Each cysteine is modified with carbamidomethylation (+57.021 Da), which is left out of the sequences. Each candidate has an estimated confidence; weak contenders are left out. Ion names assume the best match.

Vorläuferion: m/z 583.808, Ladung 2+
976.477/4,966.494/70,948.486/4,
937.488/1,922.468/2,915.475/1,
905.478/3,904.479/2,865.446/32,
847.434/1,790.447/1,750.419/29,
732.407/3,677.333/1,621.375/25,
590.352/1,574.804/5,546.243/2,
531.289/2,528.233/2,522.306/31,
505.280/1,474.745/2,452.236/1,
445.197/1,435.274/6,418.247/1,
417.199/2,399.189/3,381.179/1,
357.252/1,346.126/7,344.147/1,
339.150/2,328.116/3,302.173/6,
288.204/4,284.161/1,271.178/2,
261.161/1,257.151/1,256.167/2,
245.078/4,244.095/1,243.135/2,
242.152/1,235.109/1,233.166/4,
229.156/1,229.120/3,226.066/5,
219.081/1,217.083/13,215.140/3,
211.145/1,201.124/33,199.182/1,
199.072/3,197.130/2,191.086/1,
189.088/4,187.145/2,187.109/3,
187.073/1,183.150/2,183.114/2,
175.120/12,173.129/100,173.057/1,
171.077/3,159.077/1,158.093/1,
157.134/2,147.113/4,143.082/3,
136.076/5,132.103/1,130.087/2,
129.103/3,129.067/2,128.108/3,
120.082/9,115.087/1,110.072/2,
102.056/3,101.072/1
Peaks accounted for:
mz,ion
175.120,y1 +R
288.204,y2 +L
435.274,y3 +F
522.306,y4 +S
621.375,y5 +V
750.419,y6 +E
865.446,y7 +D
966.494,y8 +T
201.124,b2 +SL
302.173,b3 +T
417.199,b4 +D
546.243,b5 +E
158.093,y1-NH3
271.178,y2-NH3
418.247,y3-NH3
505.280,y4-NH3
732.407,y6-H2O
847.434,y7-H2O
948.486,y8-H2O
474.745,y8-H2O^2
531.289,y9-H2O^2
183.114,b2-H2O
284.161,b3-H2O
399.189,b4-H2O
528.233,b5-H2O
173.129,a2
574.804,p-H2O^2
187.109,int. VS
187.145,int. LT-CO
189.088,int. TD-CO
197.130,int. LT-H2O
199.072,int. TD-H2O
215.140,int. LT
217.083,int. TD
229.120,int. EV
233.166,int. FL-CO
235.109,int. SF
245.078,int. DE
261.161,int. FL
328.116,int. TDE-H2O
344.147,int. DEV
346.126,int. TDE
445.197,int. TDEV
102.056,imm. E
120.082,imm. F
Peptide: SLTDEVSFLR
P(correct): 99%
Modifications: none | Elemental formula: C51H83N13O18 | Precursor neutral mass: 1165.601 Da

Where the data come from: This sample is of Homo sapiens origin. Experimental condition: material: saliva; clinical group: healthy; fraction: 5. Fragmentation type: HCD.